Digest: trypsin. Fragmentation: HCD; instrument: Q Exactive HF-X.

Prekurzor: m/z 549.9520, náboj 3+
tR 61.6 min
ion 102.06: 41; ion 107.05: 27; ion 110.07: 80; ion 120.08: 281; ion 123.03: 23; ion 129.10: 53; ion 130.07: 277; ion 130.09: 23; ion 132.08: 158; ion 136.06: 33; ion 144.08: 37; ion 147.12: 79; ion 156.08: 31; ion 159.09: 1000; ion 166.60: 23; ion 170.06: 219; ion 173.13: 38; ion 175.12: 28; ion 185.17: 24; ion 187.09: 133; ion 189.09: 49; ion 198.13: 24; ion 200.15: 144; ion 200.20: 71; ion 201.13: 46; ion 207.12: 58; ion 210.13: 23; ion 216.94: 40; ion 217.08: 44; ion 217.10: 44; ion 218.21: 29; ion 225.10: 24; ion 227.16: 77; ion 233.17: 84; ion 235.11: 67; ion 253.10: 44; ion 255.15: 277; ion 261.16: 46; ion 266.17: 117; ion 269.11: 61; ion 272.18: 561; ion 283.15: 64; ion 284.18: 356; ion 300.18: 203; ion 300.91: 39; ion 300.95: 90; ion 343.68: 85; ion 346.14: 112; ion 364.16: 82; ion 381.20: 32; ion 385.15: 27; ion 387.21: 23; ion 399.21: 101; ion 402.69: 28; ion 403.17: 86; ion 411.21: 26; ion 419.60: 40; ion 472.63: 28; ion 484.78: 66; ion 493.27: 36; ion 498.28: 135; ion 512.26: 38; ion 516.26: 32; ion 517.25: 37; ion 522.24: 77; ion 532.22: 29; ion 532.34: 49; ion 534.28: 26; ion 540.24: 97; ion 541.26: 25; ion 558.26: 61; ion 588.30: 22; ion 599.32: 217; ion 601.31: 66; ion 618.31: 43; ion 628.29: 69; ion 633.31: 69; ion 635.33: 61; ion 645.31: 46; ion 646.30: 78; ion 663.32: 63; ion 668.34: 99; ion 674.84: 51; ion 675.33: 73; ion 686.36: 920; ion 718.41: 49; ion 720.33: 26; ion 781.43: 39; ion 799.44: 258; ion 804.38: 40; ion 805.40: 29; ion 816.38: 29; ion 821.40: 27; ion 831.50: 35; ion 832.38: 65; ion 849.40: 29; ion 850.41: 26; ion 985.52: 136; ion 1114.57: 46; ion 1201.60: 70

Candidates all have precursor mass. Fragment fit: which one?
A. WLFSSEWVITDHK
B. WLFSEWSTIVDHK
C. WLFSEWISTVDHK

Option C, WLFSEWISTVDHK. Per candidate, the matched b and y ions number 8 for A, 13 for B and 16 for C.

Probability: 99%
Peak annotations:
ion	m/z
imm(E)	102.06
imm(H)	110.07
imm(F)	120.08
y1-H2O	129.10
y1-NH3	130.09
y1	147.12
imm(W)	159.09
internal-IS-CO	173.13
internal-ST	189.09
internal-IS	201.13
internal-FS-CO	207.12
internal-SE	217.08
internal-DH-CO	225.10
internal-LF-CO	233.17
internal-FS	235.11
internal-DH	253.10
internal-LF	261.16
y2-H2O	266.17
a2	272.18
y2	284.18
b2	300.18
y6^2+	343.68
internal-FSE-H2O	346.14
internal-FSE	364.16
y3-H2O	381.20
internal-WIS	387.21
y3	399.21
internal-SEW	403.17
y8^2+	493.27
y4	498.28
b4	534.28
y5	599.32
y10^2+	601.31
a5	635.33
b5-H2O	645.31
b5	663.32
y6-H2O	668.34
y11^2+	674.84
y6	686.36
y7-H2O	781.43
y7	799.44
b6	849.40
y8	985.52
y9	1114.57
y10	1201.60